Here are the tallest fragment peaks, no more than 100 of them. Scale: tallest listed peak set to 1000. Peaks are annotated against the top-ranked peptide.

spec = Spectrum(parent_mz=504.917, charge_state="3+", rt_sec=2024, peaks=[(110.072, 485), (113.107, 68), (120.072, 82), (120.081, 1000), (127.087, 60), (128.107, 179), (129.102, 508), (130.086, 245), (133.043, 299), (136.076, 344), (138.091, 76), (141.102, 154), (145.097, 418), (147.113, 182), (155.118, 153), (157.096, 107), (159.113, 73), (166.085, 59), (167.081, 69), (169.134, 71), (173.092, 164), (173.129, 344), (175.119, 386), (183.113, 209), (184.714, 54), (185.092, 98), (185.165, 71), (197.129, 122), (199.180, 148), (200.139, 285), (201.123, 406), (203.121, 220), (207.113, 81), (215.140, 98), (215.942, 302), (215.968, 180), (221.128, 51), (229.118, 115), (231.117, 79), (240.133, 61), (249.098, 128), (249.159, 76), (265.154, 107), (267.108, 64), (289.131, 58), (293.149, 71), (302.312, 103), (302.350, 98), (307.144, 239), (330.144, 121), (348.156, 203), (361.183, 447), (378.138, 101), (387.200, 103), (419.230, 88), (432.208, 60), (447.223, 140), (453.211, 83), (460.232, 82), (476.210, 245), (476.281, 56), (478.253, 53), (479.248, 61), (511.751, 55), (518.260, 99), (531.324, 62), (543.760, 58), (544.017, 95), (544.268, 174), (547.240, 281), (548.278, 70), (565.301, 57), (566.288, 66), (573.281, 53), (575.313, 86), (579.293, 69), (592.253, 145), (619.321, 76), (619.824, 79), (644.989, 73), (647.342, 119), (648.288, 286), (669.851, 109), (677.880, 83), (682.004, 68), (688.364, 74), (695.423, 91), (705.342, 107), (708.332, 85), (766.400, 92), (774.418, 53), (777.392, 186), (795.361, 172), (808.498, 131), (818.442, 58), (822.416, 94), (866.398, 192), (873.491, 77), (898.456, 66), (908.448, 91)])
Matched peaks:
y1 +R: 175.119
y3 +GE: 361.183
y4 +D: 476.210
y5 +A: 547.240
y6 +T: 648.288
y7 +F: 795.361
y8 +A: 866.398
b2 +VT: 201.123
b5 +PSY: 548.278
b6 +V: 647.342
b2-H2O: 183.113
a2: 173.129
int(PSY-H2O): 330.144
int(PSY): 348.156
int(VAFT): 419.230
int(PSYV): 447.223
int(PSYVA): 518.260
imm(F): 120.081
imm(Y): 136.076
Possible sequences: {"VTPSYVAFTADGER": "99%"}
Modified residues: none | Theoretical neutral mass: 1511.7256 Da | Share of listed intensity explained: 35% | Bonds covered: 9 of 13 | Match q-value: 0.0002 | Source protein: Bip/Heat shock protein 70 / Zinc finger/ C3HC4 type (QR46_0237, A0A132P0C8) | Protein positions: 62-75 | Organism: Giardia duodenalis | Observed mass: 1511.729 Da

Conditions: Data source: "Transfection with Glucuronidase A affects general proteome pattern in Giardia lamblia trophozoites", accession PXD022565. Taxonomy: Giardia duodenalis assemblage B. Conditions of this sample: strain: WBC6; material: trophozoites; genotype: wild type (untransfected); medium: modified TYI-S-33. Digestion: trypsin. For these measurements the instrument was Q Exactive HF and fragmentation was done by HCD.